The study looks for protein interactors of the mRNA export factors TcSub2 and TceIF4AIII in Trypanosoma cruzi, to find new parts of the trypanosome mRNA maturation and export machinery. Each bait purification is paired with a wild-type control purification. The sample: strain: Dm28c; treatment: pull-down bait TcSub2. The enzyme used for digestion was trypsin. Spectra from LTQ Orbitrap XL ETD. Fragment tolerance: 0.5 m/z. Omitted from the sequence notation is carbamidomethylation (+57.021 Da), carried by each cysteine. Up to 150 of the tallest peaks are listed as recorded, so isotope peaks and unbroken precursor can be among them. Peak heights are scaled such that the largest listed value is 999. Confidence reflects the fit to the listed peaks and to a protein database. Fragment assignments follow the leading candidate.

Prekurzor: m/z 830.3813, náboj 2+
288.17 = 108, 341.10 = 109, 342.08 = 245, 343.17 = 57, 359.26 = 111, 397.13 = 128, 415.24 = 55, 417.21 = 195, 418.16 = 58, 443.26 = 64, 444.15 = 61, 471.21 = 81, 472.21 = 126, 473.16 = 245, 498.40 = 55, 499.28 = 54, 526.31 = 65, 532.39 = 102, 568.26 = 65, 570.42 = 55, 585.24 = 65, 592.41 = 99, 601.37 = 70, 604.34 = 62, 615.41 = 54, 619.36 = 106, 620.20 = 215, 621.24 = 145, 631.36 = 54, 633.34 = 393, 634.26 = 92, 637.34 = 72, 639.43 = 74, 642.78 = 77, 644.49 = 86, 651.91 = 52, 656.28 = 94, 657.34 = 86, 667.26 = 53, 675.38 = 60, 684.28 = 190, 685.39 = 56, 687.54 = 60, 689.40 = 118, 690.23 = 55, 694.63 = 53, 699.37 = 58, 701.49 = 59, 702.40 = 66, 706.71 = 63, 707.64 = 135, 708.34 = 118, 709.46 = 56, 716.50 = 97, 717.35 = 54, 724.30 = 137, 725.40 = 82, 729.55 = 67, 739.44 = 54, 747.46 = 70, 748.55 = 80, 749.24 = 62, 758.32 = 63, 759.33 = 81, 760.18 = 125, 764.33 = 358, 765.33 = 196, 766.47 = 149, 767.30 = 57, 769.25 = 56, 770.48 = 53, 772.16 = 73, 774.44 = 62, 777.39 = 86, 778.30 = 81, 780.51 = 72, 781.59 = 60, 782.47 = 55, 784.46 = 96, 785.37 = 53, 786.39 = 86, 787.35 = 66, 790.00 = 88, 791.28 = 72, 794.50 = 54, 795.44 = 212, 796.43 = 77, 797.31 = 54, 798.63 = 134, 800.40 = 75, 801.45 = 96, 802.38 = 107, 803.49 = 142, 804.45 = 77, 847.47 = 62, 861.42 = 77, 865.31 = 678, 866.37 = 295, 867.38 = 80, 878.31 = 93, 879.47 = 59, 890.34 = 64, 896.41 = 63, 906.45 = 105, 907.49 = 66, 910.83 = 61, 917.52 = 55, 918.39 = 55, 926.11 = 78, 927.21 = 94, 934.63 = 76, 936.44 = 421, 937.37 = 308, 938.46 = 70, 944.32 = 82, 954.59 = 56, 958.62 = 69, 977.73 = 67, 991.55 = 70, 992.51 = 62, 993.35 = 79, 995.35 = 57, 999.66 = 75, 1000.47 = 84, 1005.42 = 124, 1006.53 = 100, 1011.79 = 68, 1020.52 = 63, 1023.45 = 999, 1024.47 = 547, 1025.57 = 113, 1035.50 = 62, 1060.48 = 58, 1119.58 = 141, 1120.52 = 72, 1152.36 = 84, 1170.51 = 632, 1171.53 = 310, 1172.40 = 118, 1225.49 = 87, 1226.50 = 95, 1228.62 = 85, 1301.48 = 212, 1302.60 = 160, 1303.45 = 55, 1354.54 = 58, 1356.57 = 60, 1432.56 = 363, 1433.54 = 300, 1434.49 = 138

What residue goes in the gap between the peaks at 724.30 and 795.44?
The gap amounts to 71.14; the matching residue is alanine (A) at residue mass 71.04.

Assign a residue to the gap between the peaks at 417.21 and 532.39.
Spacing 115.18 -> aspartate (D), residue mass 115.03.

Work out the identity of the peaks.
288.17: y2 +LR, 417.21: y3 +E, 532.39: y4 +D, 633.34: y5 +T, 764.33: y6 +M, 865.31: y7 +T, 936.44: y8 +A, 1023.45: y9 +S, 1170.51: y10 +F, 1301.48: y11 +M, 1432.56: y12 +M, 359.26: b3 +QVM, 637.34: b5 +MF, 724.30: b6 +S, 795.44: b7 +A, 896.41: b8 +T, 1005.42: y9-H2O, 341.10: b3-H2O, 342.08: b3-NH3, 472.21: b4-H2O, 473.16: b4-NH3, 620.20: b5-NH3, 777.39: b7-H2O, 878.31: b8-H2O, 1225.49: b11-H2O, 1226.50: b11-NH3, 1354.54: b12-H2O, 418.16: y3 iso1, 634.26: y5 iso1, 725.40: b6 iso1, 765.33: y6 iso1, 796.43: b7 iso1, 866.37: y7 iso1, 937.37: y8 iso1, 1006.53: y9-H2O iso1, 1024.47: y9 iso1, 1171.53: y10 iso1, 1302.60: y11 iso1, 1433.54: y12 iso1

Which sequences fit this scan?
QVMMFSATMTDELR 0.99

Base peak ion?
m/z 1023.45 is y9: the last 9 residues (SATMTDELR), charge 1+.